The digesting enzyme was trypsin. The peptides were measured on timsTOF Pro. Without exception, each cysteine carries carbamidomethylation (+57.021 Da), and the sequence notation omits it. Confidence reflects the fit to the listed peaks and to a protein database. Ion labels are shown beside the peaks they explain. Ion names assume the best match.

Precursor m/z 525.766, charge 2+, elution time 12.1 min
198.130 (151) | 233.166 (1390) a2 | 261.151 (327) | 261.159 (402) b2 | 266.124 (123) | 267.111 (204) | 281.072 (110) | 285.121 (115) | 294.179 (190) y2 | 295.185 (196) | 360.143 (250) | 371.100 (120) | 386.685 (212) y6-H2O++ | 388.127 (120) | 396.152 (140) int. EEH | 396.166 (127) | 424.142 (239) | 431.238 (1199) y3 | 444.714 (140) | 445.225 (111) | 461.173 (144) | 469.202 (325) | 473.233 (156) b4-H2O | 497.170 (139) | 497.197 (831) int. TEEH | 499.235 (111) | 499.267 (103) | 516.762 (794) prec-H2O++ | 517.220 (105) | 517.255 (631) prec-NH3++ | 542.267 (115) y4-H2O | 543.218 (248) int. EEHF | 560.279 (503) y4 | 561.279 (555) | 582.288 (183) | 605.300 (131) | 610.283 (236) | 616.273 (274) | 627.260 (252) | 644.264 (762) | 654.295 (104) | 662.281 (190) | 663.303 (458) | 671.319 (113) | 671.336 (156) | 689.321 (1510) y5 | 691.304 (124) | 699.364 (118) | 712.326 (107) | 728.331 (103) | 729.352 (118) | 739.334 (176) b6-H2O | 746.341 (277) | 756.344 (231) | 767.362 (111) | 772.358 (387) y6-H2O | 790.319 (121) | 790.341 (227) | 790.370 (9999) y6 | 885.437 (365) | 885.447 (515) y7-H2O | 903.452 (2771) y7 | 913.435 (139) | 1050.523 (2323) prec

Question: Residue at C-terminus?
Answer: K, lysine.

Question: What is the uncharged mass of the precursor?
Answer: In daltons, 1049.517, from (m/z − 1.00728) × 2.

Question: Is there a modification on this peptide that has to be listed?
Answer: None to report.

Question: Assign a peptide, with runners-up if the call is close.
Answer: FLTEEHFK (almost certain)

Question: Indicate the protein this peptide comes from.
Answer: Asparagine--tRNA ligase (asnS, B2UPZ1), residues 334 to 341.

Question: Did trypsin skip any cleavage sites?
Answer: It has none.